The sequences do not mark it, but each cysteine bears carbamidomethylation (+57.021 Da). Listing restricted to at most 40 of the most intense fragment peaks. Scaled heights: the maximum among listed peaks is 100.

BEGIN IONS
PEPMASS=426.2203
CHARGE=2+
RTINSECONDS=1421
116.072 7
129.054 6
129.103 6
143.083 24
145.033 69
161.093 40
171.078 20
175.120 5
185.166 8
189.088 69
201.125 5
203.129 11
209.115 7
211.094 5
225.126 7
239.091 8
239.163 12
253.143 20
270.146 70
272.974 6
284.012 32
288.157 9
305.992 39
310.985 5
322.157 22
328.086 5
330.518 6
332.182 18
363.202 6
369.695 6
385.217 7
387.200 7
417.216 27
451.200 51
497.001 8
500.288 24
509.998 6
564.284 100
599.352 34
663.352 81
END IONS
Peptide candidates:
1. STVLEM[Oxidation]R (prob. 0.99)
Molecular formula: C34H62N10O13S
Calculated mass: 850.4219 Da
Precursor error: +4.9 ppm
Matched intensity: 65%
Backbone bonds with an ion: 5 of 6
Protein: Kinase D-interacting substrate of 220 kDa (KIDINS220, Q9ULH0)
Protein positions: 1271-1277
Observed mass: 850.426 Da
Order not fixed by the main ion series: S1-T2
Assigned peaks: y4+ (564.284), y5+ (663.352), b3-H2O+ (270.146), b2+ (189.088), y3+ (451.200), a2+ (161.093), y5-CH4SO+ (599.352), prec-H2O++ (417.216), y4-CH4SO+ (500.288), y2+ (322.157), b2-H2O+ (171.078), y5++ (332.182), b3+ (288.157), y3-CH4SO+ (387.200), internal TV (201.125), y1+ (175.120)

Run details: The analysed material came from Homo sapiens. Digested with trypsin. Which fragmentation method? HCD.